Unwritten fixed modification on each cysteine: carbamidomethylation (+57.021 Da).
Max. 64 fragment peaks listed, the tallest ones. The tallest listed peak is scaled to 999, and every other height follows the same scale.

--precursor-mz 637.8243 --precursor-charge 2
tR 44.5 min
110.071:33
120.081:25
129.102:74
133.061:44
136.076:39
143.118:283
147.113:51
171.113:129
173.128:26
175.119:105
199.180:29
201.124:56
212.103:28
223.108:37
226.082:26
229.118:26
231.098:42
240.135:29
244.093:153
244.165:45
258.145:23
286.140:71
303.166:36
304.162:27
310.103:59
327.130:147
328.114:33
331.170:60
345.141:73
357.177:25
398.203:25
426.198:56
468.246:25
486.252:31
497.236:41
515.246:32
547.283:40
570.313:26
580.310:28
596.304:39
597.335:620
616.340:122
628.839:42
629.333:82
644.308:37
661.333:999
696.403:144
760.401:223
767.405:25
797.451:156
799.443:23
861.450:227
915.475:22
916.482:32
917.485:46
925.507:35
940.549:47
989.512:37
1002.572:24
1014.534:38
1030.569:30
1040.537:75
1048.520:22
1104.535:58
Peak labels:
y1: 175.12
y2: 304.16
y5: 661.33
y5^2+: 331.17
y6: 760.40
y7: 861.45
y8: 989.51
y9: 1104.54
b2: 171.11
b3: 286.14
b5: 515.25
y5-CH4SO: 597.34
y5-NH3: 644.31
y6-CH4SO: 696.40
y7-CH4SO: 797.45
y8-CH4SO: 925.51
y8-H2O^2+: 486.25
y9-CH4SO: 1040.54
b5-H2O: 497.24
b6-H2O: 596.30
a2: 143.12
a3: 258.15
int TV-CO: 173.13
int TV: 201.12
int ID: 229.12
int DQ: 244.09
int DQT-H2O: 327.13
int DQT: 345.14
int IDQ: 357.18
Rank 1: GIDQTVPLM(+15.99)ER (confidence 0.98)
PTMs: oxidation on M9 | Elemental formula: C53H91N15O19S | Monoisotopic mass: 1273.6336 Da | Share of listed intensity explained: 74% | Bonds covered: 7 of 10 | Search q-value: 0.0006 | From protein: BLOC-1-related complex subunit 5 (Borcs5, Q9D920) | Residues: 162-172 | Organism: Mus musculus | Precursor neutral mass: 1273.634 Da | Peptide ends: one end was not made by the enzyme

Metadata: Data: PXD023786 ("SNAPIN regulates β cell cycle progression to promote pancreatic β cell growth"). Taxonomy: Mus musculus. Anti-Flag immunoprecipitation eluates from Min6 cells were reduced with DTT, alkylated with iodoacetamide, digested with trypsin on 10 kDa filters (FASP), desalted on StageTips, and analysed by shotgun LC-MS/MS on an Orbitrap Fusion Lumos. Sample conditions: strain: Min6; material: pancreatic beta cell line cells; treatment: anti-Flag pull-down; extract: Flag immunoprecipitation eluate. Protease: trypsin. The spectra come from Orbitrap Fusion Lumos, and fragmentation was by HCD.